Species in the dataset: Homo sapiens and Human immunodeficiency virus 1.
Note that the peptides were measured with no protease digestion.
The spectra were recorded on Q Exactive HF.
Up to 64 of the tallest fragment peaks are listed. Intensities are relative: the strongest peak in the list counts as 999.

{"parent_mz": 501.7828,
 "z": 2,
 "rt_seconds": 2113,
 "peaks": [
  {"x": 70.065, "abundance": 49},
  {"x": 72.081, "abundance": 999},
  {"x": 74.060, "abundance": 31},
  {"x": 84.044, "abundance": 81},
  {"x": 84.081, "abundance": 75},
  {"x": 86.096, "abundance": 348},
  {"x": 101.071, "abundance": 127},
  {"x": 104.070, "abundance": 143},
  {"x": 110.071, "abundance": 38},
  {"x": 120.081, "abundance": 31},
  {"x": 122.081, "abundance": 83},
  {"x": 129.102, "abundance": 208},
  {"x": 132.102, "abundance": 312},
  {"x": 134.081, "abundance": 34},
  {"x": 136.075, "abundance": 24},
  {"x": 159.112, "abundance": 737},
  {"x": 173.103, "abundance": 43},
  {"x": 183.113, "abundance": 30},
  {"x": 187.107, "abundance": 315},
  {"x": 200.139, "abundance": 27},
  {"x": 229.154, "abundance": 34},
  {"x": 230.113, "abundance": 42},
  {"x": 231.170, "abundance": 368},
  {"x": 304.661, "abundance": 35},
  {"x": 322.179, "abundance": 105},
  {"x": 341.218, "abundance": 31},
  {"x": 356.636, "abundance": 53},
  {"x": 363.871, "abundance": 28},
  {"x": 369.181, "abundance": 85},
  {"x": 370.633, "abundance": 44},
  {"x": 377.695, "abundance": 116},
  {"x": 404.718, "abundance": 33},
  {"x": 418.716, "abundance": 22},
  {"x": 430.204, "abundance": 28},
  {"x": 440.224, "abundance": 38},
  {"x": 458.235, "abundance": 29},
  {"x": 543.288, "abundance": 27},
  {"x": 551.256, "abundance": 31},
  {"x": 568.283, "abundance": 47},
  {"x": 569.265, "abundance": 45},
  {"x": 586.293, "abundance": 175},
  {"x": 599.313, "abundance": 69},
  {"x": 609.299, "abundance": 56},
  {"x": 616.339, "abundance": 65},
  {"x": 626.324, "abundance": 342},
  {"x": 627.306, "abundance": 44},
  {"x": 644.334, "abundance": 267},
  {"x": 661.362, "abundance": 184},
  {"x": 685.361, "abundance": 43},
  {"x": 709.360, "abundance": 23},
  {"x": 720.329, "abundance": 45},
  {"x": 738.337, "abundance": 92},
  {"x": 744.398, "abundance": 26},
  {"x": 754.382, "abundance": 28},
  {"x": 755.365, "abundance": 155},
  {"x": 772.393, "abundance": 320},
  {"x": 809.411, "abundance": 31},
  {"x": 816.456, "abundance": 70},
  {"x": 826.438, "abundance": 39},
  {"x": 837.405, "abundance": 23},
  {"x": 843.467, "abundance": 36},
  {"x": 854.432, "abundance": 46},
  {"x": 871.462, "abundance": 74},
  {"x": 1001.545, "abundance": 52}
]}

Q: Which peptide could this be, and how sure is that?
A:
- SVKNNTQVL	0.99

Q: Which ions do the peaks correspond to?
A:
72.081  V immonium
74.060  T immonium
84.044  Q-NH3 immonium
84.081  K-NH3 immonium
86.096  L/I immonium
101.071  Q immonium
132.102  y1
159.112  a2
187.107  b2
230.113  internal TQ
231.170  y2
341.218  y3-H2O
377.695  b7-H2O 2+
458.235  internal KNNT
543.288  b5
616.339  a6
626.324  b6-H2O
627.306  b6-NH3
644.334  b6
744.398  a7
754.382  b7-H2O
755.365  b7-NH3
772.393  b7
816.456  y7
843.467  a8
854.432  b8-NH3
871.462  b8

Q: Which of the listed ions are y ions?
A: y1, y2 and y7.

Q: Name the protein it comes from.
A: Small nuclear ribonucleoprotein Sm D2 (SNRPD2, P62316, Homo sapiens), residues 35 to 43.

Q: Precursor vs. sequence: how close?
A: Theory gives m/z 501.7826; the error is then +0.5 ppm.